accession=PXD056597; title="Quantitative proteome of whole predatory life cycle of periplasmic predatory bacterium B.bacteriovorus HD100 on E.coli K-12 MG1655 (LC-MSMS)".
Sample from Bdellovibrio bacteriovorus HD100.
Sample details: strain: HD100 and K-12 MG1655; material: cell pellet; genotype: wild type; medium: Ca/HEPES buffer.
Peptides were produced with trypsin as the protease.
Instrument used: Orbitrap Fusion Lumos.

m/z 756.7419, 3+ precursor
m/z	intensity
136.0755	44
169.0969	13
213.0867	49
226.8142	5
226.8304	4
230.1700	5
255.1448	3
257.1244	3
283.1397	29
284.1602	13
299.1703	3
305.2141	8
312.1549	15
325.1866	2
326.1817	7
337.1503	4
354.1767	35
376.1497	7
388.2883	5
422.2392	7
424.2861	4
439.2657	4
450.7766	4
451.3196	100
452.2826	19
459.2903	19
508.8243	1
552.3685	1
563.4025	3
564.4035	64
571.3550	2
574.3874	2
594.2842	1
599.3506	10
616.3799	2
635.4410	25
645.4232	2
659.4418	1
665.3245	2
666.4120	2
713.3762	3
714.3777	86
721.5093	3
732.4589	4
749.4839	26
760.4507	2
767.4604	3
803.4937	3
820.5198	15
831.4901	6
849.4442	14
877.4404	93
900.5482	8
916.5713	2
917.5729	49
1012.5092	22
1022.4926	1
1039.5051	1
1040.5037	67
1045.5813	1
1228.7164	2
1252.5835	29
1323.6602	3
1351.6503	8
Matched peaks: 451.32 y1 | 877.44 b4 | 714.38 b3 | 1040.50 b5 | 564.40 y2 | 917.57 y6 | 213.09 int. PD | 136.08 imm Y | 354.18 int. PANA | 1252.58 b7 | 283.14 int. PAN | 749.48 y4 | 635.44 y3 | 1012.51 a5 | 459.29 y6++ | 452.28 b1 | 312.15 int. PDV | 820.52 y5 | 849.44 a4 | 169.10 int. PA | 599.35 b2 | 305.21 intact tag | 1351.65 b8 | 900.55 y6-NH3 | 376.15 int. YPD | 450.78 y6-NH3++ | 424.29 a1 | 732.46 y4-NH3 | 1323.66 a8 | 803.49 y5-NH3 | 257.12 int. ANA | 299.17 int. NAI | 1228.72 y9 | 571.36 a2 | 508.82 y7++ | 1022.49 b5-H2O | 594.28 int. PDVPAN
Possible identities:
1) [TMTpro]-FFDYYPDVPANAIK[TMTpro] 99%
PTMs: a TMTpro tag on the N-terminus and a TMTpro tag on K14
Elemental formula: C97[13C]14H160N18[15N]4O28
Error: -3.7 ppm
Bond coverage: 12 of 13
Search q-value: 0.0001
Taxon: Bdellovibrio bacteriovorus
Residues whose order the peaks leave open: P6-D7